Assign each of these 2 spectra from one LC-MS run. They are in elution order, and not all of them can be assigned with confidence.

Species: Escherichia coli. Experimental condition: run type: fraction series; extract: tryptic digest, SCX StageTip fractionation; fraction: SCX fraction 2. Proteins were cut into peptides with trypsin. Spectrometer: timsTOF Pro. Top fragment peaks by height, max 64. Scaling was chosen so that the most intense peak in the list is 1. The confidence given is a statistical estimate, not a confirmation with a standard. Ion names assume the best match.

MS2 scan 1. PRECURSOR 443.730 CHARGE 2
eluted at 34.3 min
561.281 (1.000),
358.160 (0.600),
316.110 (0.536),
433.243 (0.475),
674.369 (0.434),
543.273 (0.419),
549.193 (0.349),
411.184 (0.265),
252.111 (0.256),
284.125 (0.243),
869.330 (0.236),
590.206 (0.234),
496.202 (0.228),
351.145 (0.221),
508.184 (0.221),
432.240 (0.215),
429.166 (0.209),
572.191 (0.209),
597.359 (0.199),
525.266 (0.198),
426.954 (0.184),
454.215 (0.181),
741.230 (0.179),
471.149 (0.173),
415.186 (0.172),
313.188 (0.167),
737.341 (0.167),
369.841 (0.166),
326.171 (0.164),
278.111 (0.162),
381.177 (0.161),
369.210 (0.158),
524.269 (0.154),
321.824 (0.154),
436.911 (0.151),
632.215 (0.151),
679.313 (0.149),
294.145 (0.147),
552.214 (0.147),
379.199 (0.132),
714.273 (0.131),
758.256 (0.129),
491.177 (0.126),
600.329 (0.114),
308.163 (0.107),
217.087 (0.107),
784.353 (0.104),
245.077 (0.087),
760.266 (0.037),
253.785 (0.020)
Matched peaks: nothing assigned
Match: unidentified

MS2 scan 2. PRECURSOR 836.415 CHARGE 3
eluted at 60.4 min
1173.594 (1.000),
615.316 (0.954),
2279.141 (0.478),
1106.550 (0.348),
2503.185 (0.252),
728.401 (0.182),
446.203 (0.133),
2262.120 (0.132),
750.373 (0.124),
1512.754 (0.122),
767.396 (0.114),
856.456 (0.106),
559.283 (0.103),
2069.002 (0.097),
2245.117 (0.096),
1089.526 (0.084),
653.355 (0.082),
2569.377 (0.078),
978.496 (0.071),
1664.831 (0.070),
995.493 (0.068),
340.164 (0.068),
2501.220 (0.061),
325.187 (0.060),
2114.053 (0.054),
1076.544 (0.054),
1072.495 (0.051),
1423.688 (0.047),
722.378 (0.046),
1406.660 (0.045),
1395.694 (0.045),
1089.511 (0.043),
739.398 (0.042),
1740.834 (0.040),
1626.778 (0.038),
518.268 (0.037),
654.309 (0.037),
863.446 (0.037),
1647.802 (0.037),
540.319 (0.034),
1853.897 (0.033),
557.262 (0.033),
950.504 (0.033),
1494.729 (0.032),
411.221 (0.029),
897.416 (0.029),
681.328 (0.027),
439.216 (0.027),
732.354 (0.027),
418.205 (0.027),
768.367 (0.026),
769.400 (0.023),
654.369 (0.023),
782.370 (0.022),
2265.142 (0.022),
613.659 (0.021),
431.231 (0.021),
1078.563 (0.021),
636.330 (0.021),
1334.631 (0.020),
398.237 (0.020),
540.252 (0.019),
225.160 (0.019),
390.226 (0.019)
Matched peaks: y9++ 540.252; y12++ +IDR 732.354; b3 +QVP 325.187; b5 +FS 559.283; b13++ 750.373
Match: QVPFSGEIWIDRADFREEANK
ID confidence: 25%